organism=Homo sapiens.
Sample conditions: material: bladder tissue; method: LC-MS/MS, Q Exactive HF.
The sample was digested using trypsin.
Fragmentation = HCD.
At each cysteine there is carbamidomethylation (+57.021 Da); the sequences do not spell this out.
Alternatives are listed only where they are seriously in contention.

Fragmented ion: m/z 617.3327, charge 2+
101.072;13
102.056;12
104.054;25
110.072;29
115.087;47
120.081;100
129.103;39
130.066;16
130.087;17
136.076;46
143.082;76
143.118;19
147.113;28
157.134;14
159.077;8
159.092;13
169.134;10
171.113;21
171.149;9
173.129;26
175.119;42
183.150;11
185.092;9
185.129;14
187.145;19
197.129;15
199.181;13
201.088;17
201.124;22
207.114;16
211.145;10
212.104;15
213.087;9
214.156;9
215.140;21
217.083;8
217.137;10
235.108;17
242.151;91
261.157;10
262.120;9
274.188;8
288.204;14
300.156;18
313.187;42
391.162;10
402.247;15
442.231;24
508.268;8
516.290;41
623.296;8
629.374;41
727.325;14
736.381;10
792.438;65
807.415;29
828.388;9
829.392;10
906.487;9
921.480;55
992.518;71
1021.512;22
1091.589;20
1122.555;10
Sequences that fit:
1. [+43.0058]-VVAEYLNGAVR [99%]
Modified residues: carbamylation on the N-terminus
Elemental formula: C54H88N16O17
Theoretical neutral mass: 1232.6513 Da
Mass error: -0.4 ppm
Intensity explained: 52%
Backbone bonds with an ion: 9 of 10
Protein: Large ribosomal subunit protein mL43 (MRPL43, Q8N983)
Protein positions: 75-85
Organism: Homo sapiens
Neutral mass: 1232.651 Da
Stretches of unproven order: G8-A9
Matched peaks: y1 at 175.12 | y2 at 274.19 | y4 at 402.25 | y5 at 516.29 | y6 at 629.37 | y7 at 792.44 | y8 at 921.48 | y9 at 992.52 | y10 at 1091.59 | b1 at 143.08 | b2 at 242.15 | b3 at 313.19 | b4 at 442.23 | a1 at 115.09 | a2 at 214.16 | internal VA-CO at 143.12 | internal VA at 171.11 | internal AE at 201.09 | internal VAE at 300.16 | imm. E at 102.06 | imm. Y at 136.08